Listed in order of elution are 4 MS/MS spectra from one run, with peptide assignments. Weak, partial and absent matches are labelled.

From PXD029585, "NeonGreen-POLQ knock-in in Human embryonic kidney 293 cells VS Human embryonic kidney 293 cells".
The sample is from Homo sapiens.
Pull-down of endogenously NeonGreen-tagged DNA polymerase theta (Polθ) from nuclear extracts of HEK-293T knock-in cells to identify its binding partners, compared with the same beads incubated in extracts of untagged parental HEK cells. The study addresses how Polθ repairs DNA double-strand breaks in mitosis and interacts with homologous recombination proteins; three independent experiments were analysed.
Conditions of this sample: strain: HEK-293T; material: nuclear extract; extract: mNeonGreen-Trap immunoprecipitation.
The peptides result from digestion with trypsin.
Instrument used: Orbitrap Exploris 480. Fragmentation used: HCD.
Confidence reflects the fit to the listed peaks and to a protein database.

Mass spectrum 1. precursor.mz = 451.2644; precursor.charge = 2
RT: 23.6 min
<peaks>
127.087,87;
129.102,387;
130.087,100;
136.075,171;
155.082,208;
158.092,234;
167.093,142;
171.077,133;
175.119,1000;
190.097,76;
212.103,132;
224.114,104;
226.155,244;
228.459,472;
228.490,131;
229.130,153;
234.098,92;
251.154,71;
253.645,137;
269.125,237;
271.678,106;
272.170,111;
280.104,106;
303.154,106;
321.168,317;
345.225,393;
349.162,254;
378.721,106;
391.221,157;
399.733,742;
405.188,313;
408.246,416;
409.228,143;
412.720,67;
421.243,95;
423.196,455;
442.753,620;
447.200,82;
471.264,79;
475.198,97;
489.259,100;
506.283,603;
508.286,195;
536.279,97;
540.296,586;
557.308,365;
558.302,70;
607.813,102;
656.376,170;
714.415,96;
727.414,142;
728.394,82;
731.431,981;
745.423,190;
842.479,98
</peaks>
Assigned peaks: no assignments
Top hit: unassigned
Precursor neutral mass: 900.514 Da

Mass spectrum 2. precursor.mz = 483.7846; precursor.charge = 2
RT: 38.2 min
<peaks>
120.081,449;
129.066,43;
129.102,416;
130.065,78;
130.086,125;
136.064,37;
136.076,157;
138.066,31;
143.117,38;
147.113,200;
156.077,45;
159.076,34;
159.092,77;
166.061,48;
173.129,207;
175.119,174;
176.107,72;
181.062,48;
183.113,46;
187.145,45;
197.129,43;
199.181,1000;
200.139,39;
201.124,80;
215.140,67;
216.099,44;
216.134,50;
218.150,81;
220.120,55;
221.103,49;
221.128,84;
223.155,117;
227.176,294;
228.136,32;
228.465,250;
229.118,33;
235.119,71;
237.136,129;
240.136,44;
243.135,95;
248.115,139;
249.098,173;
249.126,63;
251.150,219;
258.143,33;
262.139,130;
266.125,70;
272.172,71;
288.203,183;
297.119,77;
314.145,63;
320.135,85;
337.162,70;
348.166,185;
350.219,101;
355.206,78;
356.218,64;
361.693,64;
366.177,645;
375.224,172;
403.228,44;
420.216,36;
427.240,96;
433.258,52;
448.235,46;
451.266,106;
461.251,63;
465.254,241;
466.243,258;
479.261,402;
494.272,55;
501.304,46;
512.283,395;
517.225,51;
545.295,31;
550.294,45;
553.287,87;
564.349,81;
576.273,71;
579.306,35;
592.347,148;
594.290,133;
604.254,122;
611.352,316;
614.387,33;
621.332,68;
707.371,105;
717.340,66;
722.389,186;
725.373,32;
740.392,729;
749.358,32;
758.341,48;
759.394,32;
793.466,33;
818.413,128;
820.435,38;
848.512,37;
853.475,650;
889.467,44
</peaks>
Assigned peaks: y1 at 147.113, y2 at 262.139, y3 at 375.224, y4 at 512.283, y5 at 611.352, y6 at 740.392, y7 at 853.475, y7^2+ at 427.240, b2 at 227.176, b3 at 356.218, b5 at 592.347, y1-H2O at 129.102, y1-NH3 at 130.086, y4-H2O at 494.272, y6-H2O at 722.389, y6-H2O^2+ at 361.693, a2 at 199.181, a5 at 564.349, EVH-H2O internal at 348.166, VHI internal at 350.219, EVH internal at 366.177, LEVH internal at 479.261
Top hit: ILEVHIDK
Certainty: 95%
PTMs: none
Cleavages seen: 7 of 7
Precursor neutral mass: 965.555 Da

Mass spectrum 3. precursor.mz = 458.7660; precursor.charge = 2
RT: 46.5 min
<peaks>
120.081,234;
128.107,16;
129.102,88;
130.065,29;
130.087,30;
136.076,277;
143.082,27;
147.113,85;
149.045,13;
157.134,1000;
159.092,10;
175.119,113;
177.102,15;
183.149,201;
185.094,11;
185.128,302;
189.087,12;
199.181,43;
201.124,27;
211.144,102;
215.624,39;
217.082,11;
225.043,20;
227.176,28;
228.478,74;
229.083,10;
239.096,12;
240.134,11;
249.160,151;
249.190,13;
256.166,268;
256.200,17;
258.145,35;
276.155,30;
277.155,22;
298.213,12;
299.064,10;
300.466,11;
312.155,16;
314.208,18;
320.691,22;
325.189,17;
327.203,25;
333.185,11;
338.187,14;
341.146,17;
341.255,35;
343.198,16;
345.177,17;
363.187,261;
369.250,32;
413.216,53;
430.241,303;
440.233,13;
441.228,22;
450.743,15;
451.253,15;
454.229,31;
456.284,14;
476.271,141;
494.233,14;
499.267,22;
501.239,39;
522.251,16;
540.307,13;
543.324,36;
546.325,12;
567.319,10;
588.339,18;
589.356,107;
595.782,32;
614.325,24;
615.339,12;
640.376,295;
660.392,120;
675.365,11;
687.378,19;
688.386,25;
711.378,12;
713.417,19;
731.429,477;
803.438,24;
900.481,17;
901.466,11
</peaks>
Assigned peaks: y1 at 175.119, y3 at 333.185, y4 at 430.241, y4^2+ at 215.624, y5 at 543.324, y6 at 640.376, y6^2+ at 320.691, y7 at 803.438, b2 at 277.155, y4-NH3 at 413.216, a2 at 249.160, Y immonium at 136.076
Top hit: LYPLPSAR
Certainty: 85%
PTMs: none
Cleavages seen: 6 of 7
Precursor neutral mass: 915.517 Da
Probable second peptide in the scan: AIAALISEK (2+, m/z 458.28): y1 at 147.113, b2 at 185.128, b3 at 256.166, y2 at 276.155, b4 at 327.203, y3 at 363.187, y4 at 476.271, y5 at 589.356, y6 at 660.392, y7 at 731.429

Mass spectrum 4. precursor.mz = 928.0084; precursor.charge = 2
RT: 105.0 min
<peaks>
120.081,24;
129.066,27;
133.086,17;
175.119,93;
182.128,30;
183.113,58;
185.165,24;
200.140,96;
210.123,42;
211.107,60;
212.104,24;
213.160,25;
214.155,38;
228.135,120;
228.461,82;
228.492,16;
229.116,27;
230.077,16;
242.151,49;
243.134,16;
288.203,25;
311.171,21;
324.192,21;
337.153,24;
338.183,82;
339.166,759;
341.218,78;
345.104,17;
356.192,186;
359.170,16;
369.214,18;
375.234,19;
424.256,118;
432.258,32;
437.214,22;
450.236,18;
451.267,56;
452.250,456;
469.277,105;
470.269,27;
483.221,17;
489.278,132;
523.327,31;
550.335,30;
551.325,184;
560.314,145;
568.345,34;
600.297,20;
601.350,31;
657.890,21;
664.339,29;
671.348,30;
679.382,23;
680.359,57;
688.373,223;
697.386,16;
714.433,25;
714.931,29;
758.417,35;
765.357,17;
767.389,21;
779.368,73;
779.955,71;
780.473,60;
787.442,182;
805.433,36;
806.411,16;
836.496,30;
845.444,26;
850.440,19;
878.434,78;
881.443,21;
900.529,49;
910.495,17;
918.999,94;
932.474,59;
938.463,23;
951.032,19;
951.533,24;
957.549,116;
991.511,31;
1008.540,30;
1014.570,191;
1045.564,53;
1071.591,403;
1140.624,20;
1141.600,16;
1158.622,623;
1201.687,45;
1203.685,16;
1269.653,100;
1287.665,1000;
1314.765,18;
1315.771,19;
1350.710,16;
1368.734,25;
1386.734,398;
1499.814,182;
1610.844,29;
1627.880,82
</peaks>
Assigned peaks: no assignments
Top hit: unknown
Precursor neutral mass: 1854.002 Da